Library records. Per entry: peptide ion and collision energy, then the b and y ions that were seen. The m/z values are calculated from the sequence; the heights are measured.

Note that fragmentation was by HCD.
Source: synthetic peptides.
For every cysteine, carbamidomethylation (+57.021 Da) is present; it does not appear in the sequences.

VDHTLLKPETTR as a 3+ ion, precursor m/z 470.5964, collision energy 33
175.119 0.080 y1
215.103 0.038 b2
276.167 0.029 y2
283.650 0.001 b5^2
302.158 1.000 y5^2
352.162 0.117 b3
366.206 0.102 y6^2
377.214 0.259 y3
404.240 0.003 b7^2
422.748 0.024 y7^2
452.766 0.006 b8^2
453.209 0.110 b4
479.290 0.034 y8^2
506.257 0.194 y4
517.287 0.003 b9^2
529.814 0.120 y9^2
566.293 0.099 b5
567.811 0.002 b10^2
598.343 0.046 y10^2
603.310 0.700 y5
655.857 0.042 y11^2
679.377 0.042 b6
731.405 0.062 y6
807.472 0.003 b7
844.489 0.048 y7
957.573 0.029 y8
1058.620 0.022 y9

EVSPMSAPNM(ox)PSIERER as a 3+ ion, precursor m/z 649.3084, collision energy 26
175.119 0.030 y1
229.118 0.143 b2
316.150 0.089 b3
622.806 0.717 y10^2
658.325 0.288 y11^2
701.841 1.000 y12^2
767.361 0.316 y13^2
815.887 0.934 y14^2
859.403 0.641 y15^2

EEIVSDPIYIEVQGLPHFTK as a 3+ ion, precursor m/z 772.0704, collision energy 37
147.113 0.069 y1
248.160 0.085 y2
259.092 0.779 b2
315.174 0.017 y5^2
372.177 0.201 b3
395.229 0.230 y3
471.245 0.024 b4
532.288 0.103 y4
629.341 1.000 y5
673.304 0.027 b6
716.385 0.022 y12^2
742.425 0.052 y6
799.446 0.213 y7
821.454 0.012 y14^2
883.441 0.035 b8
927.505 0.071 y8
1026.573 0.121 y9
1028.559 0.015 y18^2
1046.504 0.011 b9
1155.616 0.159 y10
1268.700 0.141 y11
1431.763 0.127 y12
1544.847 0.016 y13
1641.900 0.010 y14

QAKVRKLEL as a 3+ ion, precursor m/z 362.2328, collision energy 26
132.102 0.210 y1
200.103 0.005 b2
261.145 0.014 y2
292.187 0.009 b5^2
329.716 0.007 y5^2
356.235 1.000 b6^2
379.250 0.029 y6^2
412.777 0.018 b7^2
443.298 0.062 y7^2
477.298 0.236 b8^2
478.816 0.119 y8^2
583.367 0.015 b5
658.425 0.005 y5
757.493 0.008 y6

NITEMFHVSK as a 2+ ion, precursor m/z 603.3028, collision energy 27
147.113 0.027 y1
228.134 0.318 b2
234.145 0.072 y2
329.182 0.057 b3
333.213 0.042 y3
439.215 0.009 y7^2
458.225 0.021 b4
470.272 0.067 y4
489.739 0.129 y8^2
546.281 0.073 y9^2
589.265 0.014 b5
617.341 0.085 y5
748.381 0.141 y6
873.392 0.016 b7
877.424 0.179 y7
972.461 0.030 b8
978.471 1.000 y8
1059.493 0.016 b9

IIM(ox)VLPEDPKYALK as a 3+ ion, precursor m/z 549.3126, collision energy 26
147.113 0.058 y1
227.175 0.336 b2
260.197 0.017 y2
331.234 0.009 y3
360.226 0.500 y6^2
374.211 0.268 b3
417.740 0.017 y7^2
473.279 0.207 b4
494.297 0.045 y4
530.787 0.875 y9^2
586.363 0.085 b5
587.329 0.409 y10^2
622.392 0.020 y5
636.864 0.282 y11^2
710.381 1.000 y12^2
719.445 0.194 y6
766.923 0.127 y13^2
834.472 0.047 y7
927.486 0.015 b8
963.515 0.028 y8
1060.567 0.730 y9
1173.651 0.101 y10
1272.720 0.019 y11

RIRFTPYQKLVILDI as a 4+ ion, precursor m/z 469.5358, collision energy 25
132.102 0.305 y1
247.129 0.223 y2
435.259 0.034 b10^3
467.767 0.021 b7^2
468.282 0.154 b11^3
473.297 0.022 y4
505.977 0.319 b12^3
531.796 0.056 b8^2
543.672 0.076 b13^3
573.362 0.040 b4
582.014 1.000 b14^3
595.843 0.073 b9^2
652.385 0.129 b10^2
701.919 0.155 b11^2
758.462 0.117 b12^2